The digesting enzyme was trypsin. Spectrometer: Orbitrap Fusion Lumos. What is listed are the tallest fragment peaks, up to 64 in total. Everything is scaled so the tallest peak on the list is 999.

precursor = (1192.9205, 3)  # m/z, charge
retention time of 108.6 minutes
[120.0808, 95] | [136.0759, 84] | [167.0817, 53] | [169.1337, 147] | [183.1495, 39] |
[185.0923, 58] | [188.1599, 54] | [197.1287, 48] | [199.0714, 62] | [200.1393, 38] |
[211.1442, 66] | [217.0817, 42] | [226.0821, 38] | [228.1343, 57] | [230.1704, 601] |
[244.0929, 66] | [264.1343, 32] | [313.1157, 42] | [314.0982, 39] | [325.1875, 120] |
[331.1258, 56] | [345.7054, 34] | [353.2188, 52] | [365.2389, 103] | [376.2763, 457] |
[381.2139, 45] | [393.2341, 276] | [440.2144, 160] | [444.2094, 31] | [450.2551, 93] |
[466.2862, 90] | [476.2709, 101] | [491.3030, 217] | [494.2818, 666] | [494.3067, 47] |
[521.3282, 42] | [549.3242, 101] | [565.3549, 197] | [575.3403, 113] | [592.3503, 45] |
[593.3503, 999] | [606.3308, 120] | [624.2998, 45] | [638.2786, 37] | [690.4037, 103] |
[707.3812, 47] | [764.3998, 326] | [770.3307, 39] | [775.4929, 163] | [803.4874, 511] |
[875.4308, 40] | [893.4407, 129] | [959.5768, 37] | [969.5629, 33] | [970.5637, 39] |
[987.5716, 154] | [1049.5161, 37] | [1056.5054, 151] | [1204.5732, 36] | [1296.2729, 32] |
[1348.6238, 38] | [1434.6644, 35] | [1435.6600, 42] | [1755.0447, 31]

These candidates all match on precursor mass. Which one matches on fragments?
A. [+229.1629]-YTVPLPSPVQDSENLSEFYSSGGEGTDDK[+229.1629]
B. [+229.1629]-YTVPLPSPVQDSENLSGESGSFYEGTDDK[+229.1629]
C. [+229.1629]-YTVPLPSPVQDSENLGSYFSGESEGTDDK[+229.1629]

It is B, [+229.1629]-YTVPLPSPVQDSENLSGESGSFYEGTDDK[+229.1629]. How many b and y ions match? 12 for A, 14 for B and 12 for C.

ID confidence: confident
Peak labels:
376.2763	y1
491.3030	y2
606.3308	y3
707.3812	y4
764.3998	y5
893.4407	y6
1056.5054	y7
1434.6644	y11
393.2341	b1
494.2818	b2
593.3503	b3
690.4037	b4
803.4874	b5
987.5716	b7
875.4308	y6-H2O
1435.6600	y25-NH3(2+)
476.2709	b2-H2O
575.3403	b3-H2O
969.5629	b7-H2O
365.2389	a1
466.2862	a2
565.3549	a3
775.4929	a5
959.5768	a7
167.0817	int PS-H2O
169.1337	int VP-CO
183.1495	int PL-CO
185.0923	int PS
197.1287	int VP
199.0714	int SE-H2O
200.1393	int VQ-CO
211.1442	int PL
217.0817	int SE
228.1343	int VQ
244.0929	int QD
313.1157	int QDS-H2O
325.1875	int PVQ
331.1258	int QDS
381.2139	int PSPV
440.2144	int PVQD
444.2094	int SENL
624.2998	int PSPVQD
120.0808	imm. F
136.0759	imm. Y
230.1704	whole tag
970.5637	b7-H2O M+1